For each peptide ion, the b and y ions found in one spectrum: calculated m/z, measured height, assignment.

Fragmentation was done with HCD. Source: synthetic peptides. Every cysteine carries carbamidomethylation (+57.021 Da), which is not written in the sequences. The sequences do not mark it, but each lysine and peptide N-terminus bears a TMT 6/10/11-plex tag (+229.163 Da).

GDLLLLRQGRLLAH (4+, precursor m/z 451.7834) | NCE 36
156.077 / 1.00 = y(1)
227.114 / 0.17 = y(2)
402.219 / 0.78 = b(2)
451.284 / 0.45 = b(10)+++
468.305 / 0.15 = y(12)+++
488.979 / 0.18 = b(11)+++
506.647 / 0.06 = y(13)+++
515.303 / 0.76 = b(3)
526.673 / 0.44 = b(12)+++
532.328 / 0.13 = y(9)++
550.352 / 0.65 = b(13)+++
588.870 / 0.25 = y(10)++
628.387 / 0.34 = b(4)
645.412 / 0.20 = y(11)++
701.954 / 0.09 = y(12)++
732.964 / 0.09 = b(11)++
741.471 / 0.07 = b(5)
759.467 / 0.06 = y(13)++
789.506 / 0.06 = b(12)++

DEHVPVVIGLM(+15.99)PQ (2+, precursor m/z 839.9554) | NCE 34
147.076 / 0.19 = y(1)
244.129 / 1.00 = y(2)
345.197 / 0.08 = b(1)
391.165 / 0.08 = y(3)
453.748 / 0.40 = b(6)++
474.240 / 0.09 = b(2)
503.282 / 0.21 = b(7)++
559.824 / 0.04 = b(8)++
588.335 / 0.18 = b(9)++
611.299 / 0.33 = b(3)
644.877 / 0.02 = b(10)++
710.367 / 0.45 = b(4)
807.420 / 0.02 = b(5)
906.488 / 0.05 = b(6)
1005.557 / 0.05 = b(7)
1118.641 / 0.02 = b(8)
1175.662 / 0.02 = b(9)
1288.746 / 0.02 = b(10)

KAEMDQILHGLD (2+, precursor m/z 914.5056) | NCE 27
441.209 / 0.83 = y(4)
554.293 / 0.25 = y(5)
581.321 / 0.26 = b(6)++
587.428 / 0.09 = b(1)
637.863 / 0.61 = b(7)++
658.465 / 0.04 = b(2)
667.377 / 0.04 = y(6)
694.405 / 0.89 = b(8)++
762.934 / 1.00 = b(9)++
787.508 / 0.08 = b(3)
791.445 / 0.81 = b(10)++
795.436 / 0.13 = y(7)
847.987 / 0.66 = b(11)++
910.463 / 0.03 = y(8)
918.548 / 0.03 = b(4)
1033.575 / 0.29 = b(5)
1161.634 / 0.12 = b(6)
1274.718 / 0.27 = b(7)
1387.802 / 0.40 = b(8)

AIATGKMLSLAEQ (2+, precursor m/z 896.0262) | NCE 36
147.076 / 0.40 = y(1)
301.207 / 0.57 = b(1)
414.291 / 0.40 = b(2)
485.328 / 0.29 = b(3)
500.831 / 0.31 = b(6)++
566.352 / 0.41 = b(7)++
586.376 / 0.11 = b(4)
622.894 / 0.57 = b(8)++
666.410 / 1.00 = b(9)++
722.952 / 0.69 = b(10)++
758.470 / 0.66 = b(11)++
822.992 / 0.84 = b(12)++
1000.656 / 0.07 = b(6)
1131.696 / 0.09 = b(7)
1306.724 / 0.09 = y(10)
1377.761 / 0.11 = y(11)

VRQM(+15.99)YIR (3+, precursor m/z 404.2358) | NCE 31
175.119 / 1.00 = y(1)
226.137 / 0.04 = y(3)++
243.174 / 0.47 = b(2)++
288.203 / 0.45 = y(2)
307.203 / 0.14 = b(3)++
329.239 / 0.26 = b(1)
380.720 / 0.17 = b(4)++
441.734 / 0.05 = y(6)++
451.266 / 0.78 = y(3)
462.252 / 0.22 = b(5)++
485.340 / 0.17 = b(2)
518.794 / 0.14 = b(6)++
598.302 / 0.10 = y(4)
726.360 / 0.05 = y(5)

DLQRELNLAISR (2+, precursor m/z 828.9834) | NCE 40
175.119 / 1.00 = y(1)
262.151 / 0.13 = y(2)
345.197 / 0.61 = b(1)
375.235 / 0.05 = y(3)
446.272 / 0.11 = y(4)
458.281 / 0.13 = b(2)
549.809 / 0.31 = b(7)++
559.356 / 0.07 = y(5)
586.340 / 0.17 = b(3)
606.351 / 0.20 = b(8)++
641.869 / 0.46 = b(9)++
656.888 / 0.54 = y(11)++
673.399 / 0.08 = y(6)
698.411 / 0.11 = b(10)++
742.441 / 0.12 = b(4)
786.483 / 0.09 = y(7)
915.526 / 0.08 = y(8)
1098.610 / 0.07 = b(7)
1482.848 / 0.08 = b(11)

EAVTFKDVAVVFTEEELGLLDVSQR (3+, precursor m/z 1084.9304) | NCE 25
175.119 / 0.17 = y(1)
303.178 / 0.16 = y(2)
390.210 / 0.41 = y(3)
489.278 / 0.40 = y(4)
604.305 / 0.36 = y(5)
625.363 / 0.66 = b(7)++
674.897 / 0.19 = b(8)++
710.416 / 0.21 = b(9)++
717.389 / 0.26 = y(6)
759.950 / 0.67 = b(10)++
809.484 / 1.00 = b(11)++
830.473 / 0.21 = y(7)
883.019 / 0.36 = b(12)++
887.495 / 0.69 = y(8)
998.064 / 0.35 = b(14)++
1000.579 / 0.19 = y(9)
1062.585 / 0.29 = b(15)++
1127.106 / 0.48 = b(16)++
1183.648 / 0.76 = b(17)++
1212.159 / 0.27 = b(18)++
1258.664 / 0.25 = y(11)
1268.701 / 0.35 = b(19)++
1325.243 / 0.30 = b(20)++
1382.757 / 0.38 = b(21)++
1488.754 / 0.18 = y(13)

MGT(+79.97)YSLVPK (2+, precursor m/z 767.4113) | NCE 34
361.211 / 0.09 = b(1)
376.276 / 0.14 = y(1)
418.232 / 0.08 = b(2)
473.328 / 1.00 = y(2)
572.397 / 0.12 = y(3)
599.246 / 0.01 = b(3)
685.481 / 0.04 = y(4)
772.513 / 0.06 = y(5)
935.576 / 0.14 = y(6)
1061.494 / 0.08 = b(7)

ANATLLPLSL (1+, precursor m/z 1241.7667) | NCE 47
219.134 / 0.03 = y(2)
301.207 / 0.55 = b(1)
415.250 / 1.00 = b(2)
486.287 / 0.86 = b(3)
587.335 / 0.48 = b(4)
700.419 / 0.04 = b(5)

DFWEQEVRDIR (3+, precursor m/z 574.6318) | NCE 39
175.119 / 0.20 = y(1)
288.203 / 1.00 = y(2)
329.703 / 0.09 = y(5)++
345.197 / 0.12 = b(1)
403.230 / 0.03 = y(3)
458.254 / 0.04 = y(7)++
492.266 / 0.14 = b(2)
660.333 / 0.06 = b(8)++
678.345 / 0.12 = b(3)
689.349 / 0.04 = y(10)++
717.846 / 0.46 = b(9)++
774.388 / 0.01 = b(10)++
807.387 / 0.09 = b(4)
935.446 / 0.03 = b(5)
1064.489 / 0.03 = b(6)

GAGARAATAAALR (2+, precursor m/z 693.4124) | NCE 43
175.119 / 1.00 = y(1)
287.192 / 0.09 = b(1)
288.203 / 0.06 = y(2)
358.229 / 0.07 = b(2)
359.240 / 0.03 = y(3)
392.735 / 0.01 = b(7)++
415.250 / 0.06 = b(3)
430.277 / 0.03 = y(4)
443.259 / 0.03 = b(8)++
450.772 / 0.01 = y(9)++
478.777 / 0.08 = b(9)++
486.287 / 0.07 = b(4)
501.314 / 0.03 = y(5)
514.296 / 0.23 = b(10)++
514.802 / 0.09 = y(11)++
549.815 / 0.26 = b(11)++
550.320 / 0.12 = y(12)++
602.362 / 0.02 = y(6)
606.357 / 0.10 = b(12)++
642.388 / 0.05 = b(5)
673.399 / 0.05 = y(7)
744.436 / 0.09 = y(8)
784.463 / 0.02 = b(7)
885.510 / 0.01 = b(8)
956.547 / 0.02 = b(9)
1027.585 / 0.04 = b(10)
1028.596 / 0.02 = y(11)
1098.622 / 0.06 = b(11)
1099.633 / 0.03 = y(12)